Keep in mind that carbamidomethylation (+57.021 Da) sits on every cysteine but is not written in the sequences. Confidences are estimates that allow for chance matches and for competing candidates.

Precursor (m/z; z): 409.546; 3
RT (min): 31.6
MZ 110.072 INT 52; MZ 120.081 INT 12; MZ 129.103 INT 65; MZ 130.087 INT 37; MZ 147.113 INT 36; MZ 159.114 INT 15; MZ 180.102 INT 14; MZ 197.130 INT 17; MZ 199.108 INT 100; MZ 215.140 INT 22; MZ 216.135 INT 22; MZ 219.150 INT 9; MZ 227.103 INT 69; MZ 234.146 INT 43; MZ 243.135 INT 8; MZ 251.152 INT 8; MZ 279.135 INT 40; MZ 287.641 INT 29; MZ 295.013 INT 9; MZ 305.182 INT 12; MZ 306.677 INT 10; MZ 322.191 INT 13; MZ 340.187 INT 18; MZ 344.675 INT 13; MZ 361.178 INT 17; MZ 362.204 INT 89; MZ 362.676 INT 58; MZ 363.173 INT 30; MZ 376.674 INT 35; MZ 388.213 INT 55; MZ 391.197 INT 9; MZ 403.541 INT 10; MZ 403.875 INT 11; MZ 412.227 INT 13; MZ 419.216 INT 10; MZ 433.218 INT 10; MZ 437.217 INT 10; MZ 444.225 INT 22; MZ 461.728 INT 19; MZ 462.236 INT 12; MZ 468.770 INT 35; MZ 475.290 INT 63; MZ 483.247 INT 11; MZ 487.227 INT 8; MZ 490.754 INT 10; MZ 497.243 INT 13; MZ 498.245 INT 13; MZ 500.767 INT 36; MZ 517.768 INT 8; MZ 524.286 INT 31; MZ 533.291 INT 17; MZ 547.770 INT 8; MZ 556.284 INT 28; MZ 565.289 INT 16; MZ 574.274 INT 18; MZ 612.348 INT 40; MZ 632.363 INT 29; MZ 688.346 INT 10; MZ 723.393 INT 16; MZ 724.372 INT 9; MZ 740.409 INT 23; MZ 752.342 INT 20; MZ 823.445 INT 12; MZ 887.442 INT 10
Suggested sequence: PELM(+15.99)QHLGASK
Est. probability: 0.99
Modifications: oxidation on M4 | Intensity explained: 70% | Backbone bonds with an ion: 10 of 10 | Protein match: GTP cyclohydrolase 1 feedback regulatory protein (GCHFR, P30047) | Location: 26-36 | Organism: Homo sapiens | Observed mass: 1225.616 Da
Interpreted peaks: 110.072 immonium H, 129.103 y1-H2O, 130.087 y1-NH3, 147.113 y1, 199.108 a2, 215.140 int(EL-CO), 216.135 y2-H2O, 227.103 b2, 234.146 y2, 243.135 int(EL), 251.152 int(HL), 305.182 y3, 306.677 y6^2, 340.187 b3, 362.204 y4, 376.674 b6^2, 388.213 precursor-CH4SO^3, 403.541 precursor-H2O^3, 403.875 precursor-NH3^3, 412.227 y8-CH4SO^2, 433.218 b7^2, 444.225 y8^2, 461.728 b8^2, 468.770 y9-CH4SO^2, 475.290 y5, 487.227 b4, 497.243 b9^2, 500.767 y9^2, 533.291 y10-CH4SO^2, 556.284 y10-H2O^2, 565.289 y10^2, 612.348 y6, 688.346 b6-CH4SO, 740.409 y7, 752.342 b6, 823.445 y8-CH4SO, 887.442 y8

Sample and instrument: Sample source (organism): Homo sapiens. Note that fragmentation was by HCD.